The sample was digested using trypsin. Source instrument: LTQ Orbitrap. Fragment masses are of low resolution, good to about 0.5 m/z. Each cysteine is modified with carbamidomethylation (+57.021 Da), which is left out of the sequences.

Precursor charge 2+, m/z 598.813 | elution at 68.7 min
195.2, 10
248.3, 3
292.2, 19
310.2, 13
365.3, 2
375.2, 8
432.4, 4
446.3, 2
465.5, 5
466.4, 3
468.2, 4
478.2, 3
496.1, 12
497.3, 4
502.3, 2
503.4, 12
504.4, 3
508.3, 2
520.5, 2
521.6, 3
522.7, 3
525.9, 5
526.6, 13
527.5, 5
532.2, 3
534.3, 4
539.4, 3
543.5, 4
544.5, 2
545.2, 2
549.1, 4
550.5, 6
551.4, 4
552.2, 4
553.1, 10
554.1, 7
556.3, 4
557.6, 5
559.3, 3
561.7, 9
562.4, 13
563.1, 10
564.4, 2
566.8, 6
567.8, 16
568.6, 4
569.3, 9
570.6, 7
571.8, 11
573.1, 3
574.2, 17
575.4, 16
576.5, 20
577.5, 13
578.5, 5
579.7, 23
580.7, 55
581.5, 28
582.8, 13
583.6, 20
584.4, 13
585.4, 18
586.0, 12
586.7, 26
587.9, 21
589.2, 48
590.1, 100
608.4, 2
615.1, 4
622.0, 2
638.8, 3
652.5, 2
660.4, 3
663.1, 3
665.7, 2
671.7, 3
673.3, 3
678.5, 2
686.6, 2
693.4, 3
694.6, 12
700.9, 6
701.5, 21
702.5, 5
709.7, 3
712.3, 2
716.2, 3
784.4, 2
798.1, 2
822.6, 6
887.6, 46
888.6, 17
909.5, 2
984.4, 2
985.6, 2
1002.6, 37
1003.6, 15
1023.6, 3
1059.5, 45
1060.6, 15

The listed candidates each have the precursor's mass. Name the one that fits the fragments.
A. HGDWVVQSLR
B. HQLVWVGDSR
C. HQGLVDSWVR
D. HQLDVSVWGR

A fits best.

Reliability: 0.99
Peak assignments:
  590.1 prec-H2O++
  887.6 y7
  1059.5 y9
  1002.6 y8
  701.5 y6
  292.2 b3-H2O
  585.4 y5-NH3
  888.6 y7 isotope
  1060.6 y9 isotope
  1003.6 y8 isotope
  310.2 b3
  694.6 b6
  496.1 b4
  503.4 y4
  195.2 b2
  375.2 y3
  822.6 b7
  702.5 y6 isotope
  468.2 a4
  497.3 b4 isotope
  478.2 b4-H2O
  504.4 y4 isotope
  909.5 b8